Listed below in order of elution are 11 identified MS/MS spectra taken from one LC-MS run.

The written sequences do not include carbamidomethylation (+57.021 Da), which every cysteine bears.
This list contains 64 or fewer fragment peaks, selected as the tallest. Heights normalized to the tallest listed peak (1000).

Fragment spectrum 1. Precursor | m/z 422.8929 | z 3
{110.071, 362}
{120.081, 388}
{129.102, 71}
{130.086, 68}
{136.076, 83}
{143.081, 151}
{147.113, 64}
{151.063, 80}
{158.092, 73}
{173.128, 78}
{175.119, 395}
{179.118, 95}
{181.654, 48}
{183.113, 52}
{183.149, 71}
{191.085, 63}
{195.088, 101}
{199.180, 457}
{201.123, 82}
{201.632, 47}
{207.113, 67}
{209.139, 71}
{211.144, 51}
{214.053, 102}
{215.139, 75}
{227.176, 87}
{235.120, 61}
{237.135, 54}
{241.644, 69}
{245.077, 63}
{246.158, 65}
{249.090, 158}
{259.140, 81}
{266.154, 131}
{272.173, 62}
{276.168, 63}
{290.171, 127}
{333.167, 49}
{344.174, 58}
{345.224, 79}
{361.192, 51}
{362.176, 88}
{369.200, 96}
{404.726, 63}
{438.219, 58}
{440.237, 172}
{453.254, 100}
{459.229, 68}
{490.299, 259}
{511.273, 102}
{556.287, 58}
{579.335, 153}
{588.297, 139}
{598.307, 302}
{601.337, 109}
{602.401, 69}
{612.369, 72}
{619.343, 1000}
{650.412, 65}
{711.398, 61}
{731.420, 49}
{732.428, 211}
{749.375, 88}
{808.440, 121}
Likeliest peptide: TM(ox)IPPLSAAGHR
Confidence: 99%
Not ruled out: none
Labelled peaks: 175.119 (y1+); 369.200 (y3+); 440.237 (y4+); 511.273 (y5+); 598.307 (y6+); 711.398 (y7+); 808.440 (y8+); 404.726 (y8++); 453.254 (y9++); 249.090 (b2+); 362.176 (b3+); 459.229 (b4+); 556.287 (b5+); 158.092 (y1-NH3+); 110.071 (immonium H)

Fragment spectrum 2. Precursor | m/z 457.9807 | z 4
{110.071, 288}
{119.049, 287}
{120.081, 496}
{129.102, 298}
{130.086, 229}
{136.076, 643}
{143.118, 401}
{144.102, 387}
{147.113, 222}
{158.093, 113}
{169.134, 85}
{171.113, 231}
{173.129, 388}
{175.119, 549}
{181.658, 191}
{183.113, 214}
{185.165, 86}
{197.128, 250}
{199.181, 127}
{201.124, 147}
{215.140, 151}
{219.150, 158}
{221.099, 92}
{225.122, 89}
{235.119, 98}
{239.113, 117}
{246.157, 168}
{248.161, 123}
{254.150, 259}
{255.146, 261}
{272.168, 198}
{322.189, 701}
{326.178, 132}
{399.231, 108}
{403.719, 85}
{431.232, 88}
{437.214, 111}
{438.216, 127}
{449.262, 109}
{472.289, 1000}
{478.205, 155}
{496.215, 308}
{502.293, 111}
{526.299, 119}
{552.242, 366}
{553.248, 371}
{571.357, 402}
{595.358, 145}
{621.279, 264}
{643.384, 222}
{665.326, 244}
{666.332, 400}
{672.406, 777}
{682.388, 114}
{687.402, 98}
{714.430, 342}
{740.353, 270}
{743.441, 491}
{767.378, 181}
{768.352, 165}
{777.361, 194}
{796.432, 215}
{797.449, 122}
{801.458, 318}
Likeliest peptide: HTEAGYQFVNSPHITK
Confidence: 90%
Not ruled out: none
Labelled peaks: 147.113 (y1+); 248.161 (y2+); 595.358 (y5+); 682.388 (y6+); 796.432 (y7+); 239.113 (b2+); 496.215 (b5+); 129.102 (y1-H2O+); 130.086 (y1-NH3+); 478.205 (b5-H2O+); 110.071 (immonium H); 120.081 (immonium F); 136.076 (immonium Y)

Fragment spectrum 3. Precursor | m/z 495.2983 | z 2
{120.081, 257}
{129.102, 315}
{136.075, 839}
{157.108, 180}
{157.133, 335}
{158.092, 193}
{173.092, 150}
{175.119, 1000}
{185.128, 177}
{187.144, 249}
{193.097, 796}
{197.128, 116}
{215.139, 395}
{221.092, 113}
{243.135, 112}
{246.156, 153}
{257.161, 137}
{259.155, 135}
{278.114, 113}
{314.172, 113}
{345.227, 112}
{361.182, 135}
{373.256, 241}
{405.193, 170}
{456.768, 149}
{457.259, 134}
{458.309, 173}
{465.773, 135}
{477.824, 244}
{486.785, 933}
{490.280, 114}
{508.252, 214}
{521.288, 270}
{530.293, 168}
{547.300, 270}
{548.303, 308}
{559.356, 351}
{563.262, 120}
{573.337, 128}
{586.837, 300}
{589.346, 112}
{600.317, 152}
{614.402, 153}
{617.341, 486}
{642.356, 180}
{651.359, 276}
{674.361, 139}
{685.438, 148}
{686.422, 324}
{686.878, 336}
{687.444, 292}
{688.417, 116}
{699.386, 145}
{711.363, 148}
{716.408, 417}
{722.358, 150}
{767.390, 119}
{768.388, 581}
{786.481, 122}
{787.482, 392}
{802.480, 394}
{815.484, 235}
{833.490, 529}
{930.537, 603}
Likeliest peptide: RFLAEVVR
Confidence: 99%
Not ruled out: none
Labelled peaks: 175.119 (y1+); 373.256 (y3+); 573.337 (y5+); 686.422 (y6+); 833.490 (y7+); 617.341 (b5+); 716.408 (b6+); 815.484 (b7+); 157.108 (y1-H2O+); 158.092 (y1-NH3+); 257.161 (y2-NH3+); 600.317 (b5-NH3+); 699.386 (b6-NH3+); 589.346 (a5+); 688.417 (a6+); 787.482 (a7+); 486.785 (prec-NH3++); 314.172 (internal LAE); 120.081 (immonium F)

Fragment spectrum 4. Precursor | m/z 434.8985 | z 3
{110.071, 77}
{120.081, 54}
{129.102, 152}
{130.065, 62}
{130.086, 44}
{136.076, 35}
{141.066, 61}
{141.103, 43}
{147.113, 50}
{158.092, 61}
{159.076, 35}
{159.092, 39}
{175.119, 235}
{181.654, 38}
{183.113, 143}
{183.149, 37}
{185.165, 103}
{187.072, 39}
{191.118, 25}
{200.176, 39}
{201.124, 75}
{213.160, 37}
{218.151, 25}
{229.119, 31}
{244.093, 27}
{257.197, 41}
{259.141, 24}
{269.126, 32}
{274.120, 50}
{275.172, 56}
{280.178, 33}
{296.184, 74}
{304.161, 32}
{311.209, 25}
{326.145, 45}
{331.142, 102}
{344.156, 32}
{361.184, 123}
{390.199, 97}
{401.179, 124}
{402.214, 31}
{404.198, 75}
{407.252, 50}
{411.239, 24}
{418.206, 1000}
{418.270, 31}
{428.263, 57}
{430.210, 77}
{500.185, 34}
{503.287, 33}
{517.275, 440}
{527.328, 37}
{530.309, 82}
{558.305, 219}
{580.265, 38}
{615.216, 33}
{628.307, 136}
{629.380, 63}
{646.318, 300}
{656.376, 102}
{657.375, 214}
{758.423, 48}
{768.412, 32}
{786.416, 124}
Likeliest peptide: KVSWGVEVGGER
Confidence: 99%
Not ruled out: none
Labelled peaks: 175.119 (y1+); 304.161 (y2+); 361.184 (y3+); 418.206 (y4+); 517.275 (y5+); 259.141 (y5++); 646.318 (y6+); 558.305 (b5+); 657.375 (b6+); 786.416 (b7+); 158.092 (y1-NH3+); 344.156 (y3-NH3+); 401.179 (y4-NH3+); 628.307 (y6-H2O+); 768.412 (b7-H2O+); 200.176 (a2+); 530.309 (a5+); 629.380 (a6+); 758.423 (a7+); 159.076 (internal GE-CO); 187.072 (internal GE); 201.124 (internal VE-CO); 229.119 (internal VE); 244.093 (internal GGE); 274.120 (internal SW); 331.142 (internal SWG); 430.210 (internal VSWG); 159.092 (immonium W)

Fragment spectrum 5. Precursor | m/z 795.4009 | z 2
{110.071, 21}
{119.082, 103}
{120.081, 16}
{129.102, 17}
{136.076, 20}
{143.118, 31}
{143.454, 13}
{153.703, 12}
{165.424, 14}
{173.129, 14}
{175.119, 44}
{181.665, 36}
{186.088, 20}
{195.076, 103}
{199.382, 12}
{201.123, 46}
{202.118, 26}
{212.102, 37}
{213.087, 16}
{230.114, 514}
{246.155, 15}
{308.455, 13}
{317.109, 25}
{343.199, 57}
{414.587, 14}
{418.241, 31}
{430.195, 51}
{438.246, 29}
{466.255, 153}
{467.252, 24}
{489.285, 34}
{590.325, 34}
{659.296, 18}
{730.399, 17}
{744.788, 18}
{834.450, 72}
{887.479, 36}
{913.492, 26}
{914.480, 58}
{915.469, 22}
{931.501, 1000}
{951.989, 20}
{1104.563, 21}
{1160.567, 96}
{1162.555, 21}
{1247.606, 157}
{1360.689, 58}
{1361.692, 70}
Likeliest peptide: TQISGGDPPFTAATAR
Confidence: 99%
Not ruled out: none
Labelled peaks: 175.119 (y1+); 246.155 (y2+); 418.241 (y4+); 489.285 (y5+); 590.325 (y6+); 834.450 (y8+); 931.501 (y9+); 466.255 (y9++); 1160.567 (y12+); 1247.606 (y13+); 1360.689 (y14+); 230.114 (b2+); 343.199 (b3+); 659.296 (b7+); 913.492 (y9-H2O+); 914.480 (y9-NH3+); 212.102 (b2-H2O+); 213.087 (b2-NH3+); 202.118 (a2+); 173.129 (internal IS-CO); 201.123 (internal IS); 317.109 (internal SGGD); 120.081 (immonium F); 1361.692 (y14+ iso1)

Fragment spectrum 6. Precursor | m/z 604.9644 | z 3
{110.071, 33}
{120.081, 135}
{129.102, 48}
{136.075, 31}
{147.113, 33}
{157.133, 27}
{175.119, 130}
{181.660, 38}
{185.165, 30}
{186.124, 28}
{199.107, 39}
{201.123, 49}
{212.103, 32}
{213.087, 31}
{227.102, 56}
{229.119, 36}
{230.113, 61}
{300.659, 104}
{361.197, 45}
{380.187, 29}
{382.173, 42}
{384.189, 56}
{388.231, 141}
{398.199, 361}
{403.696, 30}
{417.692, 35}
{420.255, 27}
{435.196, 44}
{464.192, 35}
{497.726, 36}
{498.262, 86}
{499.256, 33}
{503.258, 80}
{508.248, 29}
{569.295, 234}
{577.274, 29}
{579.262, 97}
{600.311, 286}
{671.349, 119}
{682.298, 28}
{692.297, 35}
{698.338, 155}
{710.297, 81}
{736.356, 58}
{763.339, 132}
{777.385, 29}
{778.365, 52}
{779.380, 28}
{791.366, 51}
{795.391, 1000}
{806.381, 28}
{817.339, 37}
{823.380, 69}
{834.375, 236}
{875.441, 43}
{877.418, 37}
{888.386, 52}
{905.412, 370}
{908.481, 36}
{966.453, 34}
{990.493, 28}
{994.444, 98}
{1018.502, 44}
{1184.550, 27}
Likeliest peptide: NPDHLDAAAIPEAHWR
Confidence: 99%
Not ruled out: none
Labelled peaks: 175.119 (y1+); 361.197 (y2+); 498.262 (y3+); 569.295 (y4+); 698.338 (y5+); 795.391 (y6+); 398.199 (y6++); 908.481 (y7+); 212.103 (b2+); 464.192 (b4+); 577.274 (b5+); 692.297 (b6+); 763.339 (b7+); 382.173 (b7++); 834.375 (b8+); 417.692 (b8++); 905.412 (b9+); 1018.502 (b10+); 777.385 (y6-H2O+); 778.365 (y6-NH3+); 888.386 (b9-NH3+); 806.381 (a8+); 877.418 (a9+); 199.107 (internal PE-CO); 201.123 (internal LD-CO); 213.087 (internal PD); 227.102 (internal PE); 229.119 (internal LD); 435.196 (internal PEAH); 110.071 (immonium H)

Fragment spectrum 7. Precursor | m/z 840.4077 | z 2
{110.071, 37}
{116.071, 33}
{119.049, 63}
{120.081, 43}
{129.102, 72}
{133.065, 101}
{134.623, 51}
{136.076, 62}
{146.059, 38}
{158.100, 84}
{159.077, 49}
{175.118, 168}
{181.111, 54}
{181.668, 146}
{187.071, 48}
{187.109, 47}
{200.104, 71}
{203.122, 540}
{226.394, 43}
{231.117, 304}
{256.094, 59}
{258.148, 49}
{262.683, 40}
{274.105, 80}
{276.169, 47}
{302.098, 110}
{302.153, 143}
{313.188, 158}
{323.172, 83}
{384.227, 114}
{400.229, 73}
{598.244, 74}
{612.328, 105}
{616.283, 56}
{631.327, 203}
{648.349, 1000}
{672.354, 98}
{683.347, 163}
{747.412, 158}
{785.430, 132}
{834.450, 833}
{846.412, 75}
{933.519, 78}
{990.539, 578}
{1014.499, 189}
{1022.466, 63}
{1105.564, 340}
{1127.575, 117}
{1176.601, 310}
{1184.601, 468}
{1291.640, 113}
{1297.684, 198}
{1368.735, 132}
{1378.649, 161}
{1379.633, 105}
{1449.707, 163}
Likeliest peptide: MVASDADGVSVPAGFTR
Confidence: 99%
Not ruled out: none
Labelled peaks: 175.118 (y1+); 276.169 (y2+); 648.349 (y6+); 747.412 (y7+); 834.450 (y8+); 933.519 (y9+); 990.539 (y10+); 1105.564 (y11+); 1176.601 (y12+); 1291.640 (y13+); 1378.649 (y14+); 1449.707 (y15+); 231.117 (b2+); 302.153 (b3+); 631.327 (y6-NH3+); 203.122 (a2+); 159.077 (internal AS); 187.071 (internal DA); 187.109 (internal VS); 256.094 (internal ASD-H2O); 258.148 (internal VAS); 274.105 (internal ASD); 302.098 (internal DAD); 120.081 (immonium F)
Apparently also in the isolation window: LAQALGINDLGNTPQR (2+, m/z 840.96): 313.188 (b3+); 384.227 (b4+); 400.229 (y3+); 785.430 (y7+); 1014.499 (y9+); 1184.601 (y11+); 1297.684 (y12+); 1368.735 (y13+)

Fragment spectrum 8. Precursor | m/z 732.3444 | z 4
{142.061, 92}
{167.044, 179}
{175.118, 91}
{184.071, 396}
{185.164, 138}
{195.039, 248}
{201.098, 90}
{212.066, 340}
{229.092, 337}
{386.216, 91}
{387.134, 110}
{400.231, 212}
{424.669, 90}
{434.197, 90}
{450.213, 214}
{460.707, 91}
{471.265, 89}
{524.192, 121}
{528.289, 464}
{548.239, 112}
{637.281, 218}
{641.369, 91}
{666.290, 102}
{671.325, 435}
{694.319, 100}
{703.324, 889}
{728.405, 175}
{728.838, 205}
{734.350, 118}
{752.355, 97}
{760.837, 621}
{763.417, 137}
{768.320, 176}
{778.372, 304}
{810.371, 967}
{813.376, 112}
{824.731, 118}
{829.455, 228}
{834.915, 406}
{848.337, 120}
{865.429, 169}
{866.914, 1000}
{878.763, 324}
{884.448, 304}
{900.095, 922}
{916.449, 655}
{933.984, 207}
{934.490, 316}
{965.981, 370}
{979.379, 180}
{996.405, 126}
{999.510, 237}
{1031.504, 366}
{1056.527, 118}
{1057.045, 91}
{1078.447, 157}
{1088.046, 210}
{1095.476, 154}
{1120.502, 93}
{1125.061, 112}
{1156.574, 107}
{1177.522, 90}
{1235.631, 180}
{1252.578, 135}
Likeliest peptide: NNPECHLMVVLVDERPEEVTDM(ox)QR
Confidence: 99%
Not ruled out: none
Labelled peaks: 175.118 (y1+); 450.213 (y3+); 666.290 (y5+); 1120.502 (y9+); 703.324 (y11++); 760.837 (y12++); 810.371 (y13++); 866.914 (y14++); 916.449 (y15++); 965.981 (y16++); 1031.504 (y17++); 1088.046 (y18++); 1156.574 (y19++); 824.731 (y20+++); 900.095 (y22+++); 229.092 (b2+); 996.405 (b8+); 1095.476 (b9+); 548.239 (b9++); 386.216 (y3-CH4SO+); 671.325 (y11-CH4SO++); 694.319 (y11-H2O++); 728.838 (y12-CH4SO++); 778.372 (y13-CH4SO++); 834.915 (y14-CH4SO++); 884.448 (y15-CH4SO++); 933.984 (y16-CH4SO++); 999.510 (y17-CH4SO++); 212.066 (b2-NH3+); 848.337 (b7-NH3+); 424.669 (b7-NH3++); 979.379 (b8-NH3+); 1078.447 (b9-NH3+); 1177.522 (b10-NH3+); 752.355 (b13-H2O++); 201.098 (a2+); 387.134 (internal PEC); 524.192 (internal PECH); 637.281 (internal PECHL); 768.320 (internal PECHLM); 934.490 (y16-CH4SO++ iso1)
Apparently also in the isolation window: HSVLAEDLSQDGLTSLGAPGAR (3+, m/z 732.04): 400.231 (y4+); 471.265 (y5+); 528.289 (y6+); 728.405 (y8+); 829.455 (y9+); 1252.578 (b12+)

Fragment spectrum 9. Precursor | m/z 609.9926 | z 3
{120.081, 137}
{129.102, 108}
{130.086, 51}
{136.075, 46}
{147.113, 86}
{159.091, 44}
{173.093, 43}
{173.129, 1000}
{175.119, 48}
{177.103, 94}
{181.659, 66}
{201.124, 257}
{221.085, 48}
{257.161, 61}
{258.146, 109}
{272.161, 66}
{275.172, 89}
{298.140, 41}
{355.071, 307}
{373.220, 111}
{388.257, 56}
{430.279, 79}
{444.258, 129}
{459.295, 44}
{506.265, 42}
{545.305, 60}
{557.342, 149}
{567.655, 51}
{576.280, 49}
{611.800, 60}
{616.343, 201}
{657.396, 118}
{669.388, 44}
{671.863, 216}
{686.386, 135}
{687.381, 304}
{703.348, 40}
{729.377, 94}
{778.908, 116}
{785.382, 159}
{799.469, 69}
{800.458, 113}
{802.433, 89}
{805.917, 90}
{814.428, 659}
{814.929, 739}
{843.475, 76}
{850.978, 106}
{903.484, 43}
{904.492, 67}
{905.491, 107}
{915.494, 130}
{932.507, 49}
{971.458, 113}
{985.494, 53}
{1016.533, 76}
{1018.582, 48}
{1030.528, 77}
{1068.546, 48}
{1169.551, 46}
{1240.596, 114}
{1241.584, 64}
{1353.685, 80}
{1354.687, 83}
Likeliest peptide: TVAVDLRDDWPTALQK
Confidence: 99%
Not ruled out: none
Labelled peaks: 147.113 (y1+); 275.172 (y2+); 388.257 (y3+); 459.295 (y4+); 657.396 (y6+); 843.475 (y7+); 671.863 (y11++); 729.377 (y12++); 778.908 (y13++); 814.428 (y14++); 201.124 (b2+); 272.161 (b3+); 985.494 (b9+); 129.102 (y1-H2O+); 130.086 (y1-NH3+); 257.161 (y2-H2O+); 258.146 (y2-NH3+); 805.917 (y14-NH3++); 173.129 (a2+); 159.091 (immonium W); 814.929 (y14++ iso1)
Apparently also in the isolation window: GFTDLAADIAAR (2+, m/z 610.82): 175.119 (y1+); 430.279 (y4+); 545.305 (y5+); 616.343 (y6+); 687.381 (y7+); 915.494 (y9+)

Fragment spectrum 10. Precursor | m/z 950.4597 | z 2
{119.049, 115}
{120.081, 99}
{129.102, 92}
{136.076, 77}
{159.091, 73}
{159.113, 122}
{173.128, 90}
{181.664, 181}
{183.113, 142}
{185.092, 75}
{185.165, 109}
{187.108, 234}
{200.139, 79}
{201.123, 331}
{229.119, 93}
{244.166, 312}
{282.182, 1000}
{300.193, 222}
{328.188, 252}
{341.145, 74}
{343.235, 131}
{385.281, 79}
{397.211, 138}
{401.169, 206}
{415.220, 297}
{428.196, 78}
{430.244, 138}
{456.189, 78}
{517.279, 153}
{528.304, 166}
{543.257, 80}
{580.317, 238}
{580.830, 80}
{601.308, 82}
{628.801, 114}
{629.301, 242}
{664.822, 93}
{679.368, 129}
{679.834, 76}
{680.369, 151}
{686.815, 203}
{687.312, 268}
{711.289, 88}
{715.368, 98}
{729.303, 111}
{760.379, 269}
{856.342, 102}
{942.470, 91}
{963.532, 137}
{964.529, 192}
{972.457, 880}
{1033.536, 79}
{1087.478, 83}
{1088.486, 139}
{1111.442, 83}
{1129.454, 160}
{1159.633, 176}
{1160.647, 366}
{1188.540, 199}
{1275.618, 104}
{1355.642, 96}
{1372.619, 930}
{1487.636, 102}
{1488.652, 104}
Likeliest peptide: ISVLDPSTDPDGWSWPK
Confidence: 99%
Not ruled out: none
Labelled peaks: 244.166 (y2+); 430.244 (y3+); 517.279 (y4+); 760.379 (y6+); 972.457 (y8+); 1087.478 (y9+); 1188.540 (y10+); 1372.619 (y12+); 686.815 (y12++); 1487.636 (y13+); 201.123 (b2+); 300.193 (b3+); 528.304 (b5+); 129.102 (y1-H2O+); 183.113 (b2-H2O+); 282.182 (b3-H2O+); 173.128 (a2+); 159.113 (internal SV-CO); 185.092 (internal PS); 187.108 (internal SV); 229.119 (internal LD); 328.188 (internal VLD); 401.169 (internal DPST); 415.220 (internal SVLD); 456.189 (internal PDGW); 729.303 (internal PDGWSW); 159.091 (immonium W); 687.312 (y12++ iso1); 1488.652 (y13+ iso1)

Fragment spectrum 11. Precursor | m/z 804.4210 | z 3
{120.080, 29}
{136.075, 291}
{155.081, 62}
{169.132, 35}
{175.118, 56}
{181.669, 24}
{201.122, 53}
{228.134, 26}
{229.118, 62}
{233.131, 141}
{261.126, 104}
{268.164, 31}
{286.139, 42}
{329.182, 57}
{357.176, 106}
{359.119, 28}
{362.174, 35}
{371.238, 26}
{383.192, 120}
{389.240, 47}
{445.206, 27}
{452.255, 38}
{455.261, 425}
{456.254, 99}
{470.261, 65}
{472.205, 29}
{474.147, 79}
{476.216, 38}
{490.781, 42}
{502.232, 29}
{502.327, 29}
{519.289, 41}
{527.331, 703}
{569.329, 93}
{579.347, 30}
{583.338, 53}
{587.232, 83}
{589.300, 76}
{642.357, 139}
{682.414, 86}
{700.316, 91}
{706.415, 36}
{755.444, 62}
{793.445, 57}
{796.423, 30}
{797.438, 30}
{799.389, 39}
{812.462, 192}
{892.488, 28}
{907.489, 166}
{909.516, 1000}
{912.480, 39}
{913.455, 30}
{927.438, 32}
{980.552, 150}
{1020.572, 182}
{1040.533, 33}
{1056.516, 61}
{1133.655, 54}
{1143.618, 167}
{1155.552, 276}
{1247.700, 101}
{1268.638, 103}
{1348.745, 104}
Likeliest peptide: VEGAVLLDDQDIYAPGIDPVGVR
Confidence: 99%
Not ruled out: none
Labelled peaks: 175.118 (y1+); 527.331 (y5+); 642.357 (y6+); 755.444 (y7+); 812.462 (y8+); 909.516 (y9+); 455.261 (y9++); 980.552 (y10+); 490.781 (y10++); 1143.618 (y11+); 229.118 (b2+); 286.139 (b3+); 357.176 (b4+); 569.329 (b6+); 682.414 (b7+); 797.438 (b8+); 1040.533 (b10+); 1155.552 (b11+); 1268.638 (b12+); 892.488 (y9-NH3+); 799.389 (y15-NH3++); 913.455 (y17-NH3++); 201.122 (a2+); 329.182 (a4+); 155.081 (internal PG); 228.134 (internal GAV); 268.164 (internal PGI); 359.119 (internal DDQ); 383.192 (internal PGID); 472.205 (internal LDDQ); 474.147 (internal DDQD); 136.075 (immonium Y)

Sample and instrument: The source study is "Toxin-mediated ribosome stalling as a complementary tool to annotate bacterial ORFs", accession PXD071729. The sample originates from Mycobacterium tuberculosis H37Rv. Enzymatic digestion was performed using trypsin. Acquired on Orbitrap Eclipse.